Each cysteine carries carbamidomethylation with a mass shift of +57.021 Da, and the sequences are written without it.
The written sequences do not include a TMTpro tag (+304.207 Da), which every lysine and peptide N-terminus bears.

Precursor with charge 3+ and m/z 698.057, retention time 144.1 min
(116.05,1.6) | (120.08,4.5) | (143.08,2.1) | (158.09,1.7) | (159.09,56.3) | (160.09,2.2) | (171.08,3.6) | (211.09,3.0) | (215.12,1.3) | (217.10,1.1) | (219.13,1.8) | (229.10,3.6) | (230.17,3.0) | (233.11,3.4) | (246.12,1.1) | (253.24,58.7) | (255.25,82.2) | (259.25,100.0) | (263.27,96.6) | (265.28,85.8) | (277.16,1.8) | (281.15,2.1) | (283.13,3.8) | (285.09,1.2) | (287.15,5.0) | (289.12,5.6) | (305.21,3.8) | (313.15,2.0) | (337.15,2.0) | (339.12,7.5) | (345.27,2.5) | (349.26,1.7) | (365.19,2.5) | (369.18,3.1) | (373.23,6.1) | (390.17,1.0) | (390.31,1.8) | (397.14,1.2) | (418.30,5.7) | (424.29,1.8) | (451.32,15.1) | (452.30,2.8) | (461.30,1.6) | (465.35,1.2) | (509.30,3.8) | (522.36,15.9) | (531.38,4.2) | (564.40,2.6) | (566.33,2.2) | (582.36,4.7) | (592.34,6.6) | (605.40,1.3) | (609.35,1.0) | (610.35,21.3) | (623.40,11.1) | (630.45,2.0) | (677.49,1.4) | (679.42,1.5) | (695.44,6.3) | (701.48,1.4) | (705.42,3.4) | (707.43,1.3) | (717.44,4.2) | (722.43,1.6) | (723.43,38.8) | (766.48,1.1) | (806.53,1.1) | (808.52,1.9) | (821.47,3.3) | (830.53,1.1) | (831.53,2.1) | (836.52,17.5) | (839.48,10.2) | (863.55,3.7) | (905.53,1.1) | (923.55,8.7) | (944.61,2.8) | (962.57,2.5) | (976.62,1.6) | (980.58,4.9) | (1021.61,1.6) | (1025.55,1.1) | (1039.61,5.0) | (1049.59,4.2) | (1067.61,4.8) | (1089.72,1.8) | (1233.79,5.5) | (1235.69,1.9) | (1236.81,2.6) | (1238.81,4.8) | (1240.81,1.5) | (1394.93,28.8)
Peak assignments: 451.32 -> y1 | 522.36 -> y2 | 623.40 -> y3 | 839.48 -> y5 | 1025.55 -> y6 | 509.30 -> b2 | 610.35 -> b3 | 723.43 -> b4 | 836.52 -> b5 | 923.55 -> b6 | 980.58 -> b7 | 1067.61 -> b8 | 605.40 -> y3-H2O | 821.47 -> y5-H2O | 592.34 -> b3-H2O | 705.42 -> b4-H2O | 905.53 -> b6-H2O | 962.57 -> b7-H2O | 1049.59 -> b8-H2O | 424.29 -> a1 | 582.36 -> a3 | 695.44 -> a4 | 808.52 -> a5 | 1039.61 -> a8 | 120.08 -> imm(F) | 159.09 -> imm(W) | 305.21 -> intact tag
ID: FGTLLSGSWDTTAK
ID confidence: secure
Intensity explained: 30% | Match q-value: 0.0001 | Stretches of unproven order: F1-G2, D10-T11

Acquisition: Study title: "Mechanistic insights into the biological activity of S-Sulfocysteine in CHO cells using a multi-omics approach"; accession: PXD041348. The analysed material came from Cricetulus griseus. Conditions of this sample: run type: fraction series; strain: CHO-K1 GS; material: cells; extract: tryptic peptides, high pH reversed-phase fraction; fraction: fraction 4. The proteins underwent trypsin digestion. Acquisition instrument: timsTOF Pro.